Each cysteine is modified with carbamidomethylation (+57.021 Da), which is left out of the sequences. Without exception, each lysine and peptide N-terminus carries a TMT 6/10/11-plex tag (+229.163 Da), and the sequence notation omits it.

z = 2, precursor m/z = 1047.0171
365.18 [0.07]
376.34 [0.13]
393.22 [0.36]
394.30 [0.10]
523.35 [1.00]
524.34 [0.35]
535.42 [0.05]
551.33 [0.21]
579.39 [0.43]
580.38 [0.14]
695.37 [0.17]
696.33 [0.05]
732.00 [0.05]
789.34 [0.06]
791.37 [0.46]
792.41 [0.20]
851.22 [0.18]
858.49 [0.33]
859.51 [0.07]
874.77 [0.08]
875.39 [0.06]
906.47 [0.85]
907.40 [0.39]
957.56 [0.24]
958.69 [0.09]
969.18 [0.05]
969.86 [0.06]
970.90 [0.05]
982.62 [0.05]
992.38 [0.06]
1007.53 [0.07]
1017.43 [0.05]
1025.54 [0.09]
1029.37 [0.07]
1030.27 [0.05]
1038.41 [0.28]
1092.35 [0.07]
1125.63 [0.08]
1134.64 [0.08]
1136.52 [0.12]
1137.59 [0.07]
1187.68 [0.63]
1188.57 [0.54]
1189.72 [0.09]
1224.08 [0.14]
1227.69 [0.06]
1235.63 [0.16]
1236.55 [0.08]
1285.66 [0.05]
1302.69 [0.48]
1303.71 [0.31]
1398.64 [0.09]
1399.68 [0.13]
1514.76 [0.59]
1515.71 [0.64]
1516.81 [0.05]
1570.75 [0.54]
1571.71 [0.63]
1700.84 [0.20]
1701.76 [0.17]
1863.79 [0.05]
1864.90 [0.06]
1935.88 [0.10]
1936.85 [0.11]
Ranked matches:
* YWPDDTEVYGDFK | 99%
Elemental formula: C93[13C]8H139N17[15N]2O29; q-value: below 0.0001; From protein: Receptor-type tyrosine-protein phosphatase kappa (PTPRK, Q15262); Precursor neutral mass: 2092.020 Da; Order not fixed by the main ion series: P3-D4, G10-D11
Peak annotations: 365.18: a1, 376.34: y1, 393.22: b1, 394.30: b1 isotope, 523.35: y2, 524.34: y2 isotope, 551.33: a2, 579.39: b2, 580.38: b2 isotope, 695.37: y4, 696.33: y4 isotope, 791.37: b4, 792.41: b4 isotope, 851.22: y12++, 858.49: y5, 859.51: y5 isotope, 906.47: b5, 907.40: b5 isotope, 957.56: y6, 958.69: y6 isotope, 1007.53: b6, 1136.52: b7, 1137.59: b7 isotope, 1187.68: y8, 1188.57: y8 isotope, 1235.63: b8, 1236.55: b8 isotope, 1285.66: y9-NH3, 1302.69: y9, 1303.71: y9 isotope, 1398.64: b9, 1399.68: y10-H2O, 1514.76: y11, 1515.71: y11 isotope, 1570.75: b11, 1571.71: b11 isotope, 1700.84: y12, 1701.76: y12 isotope

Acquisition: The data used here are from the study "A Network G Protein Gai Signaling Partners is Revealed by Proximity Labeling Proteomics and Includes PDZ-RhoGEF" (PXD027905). This sample is of Homo sapiens origin. The peptides come from proteins digested with trypsin. Instrument: Orbitrap Fusion (fragmentation by CID). Expect fragment mass errors of up to 0.5 m/z.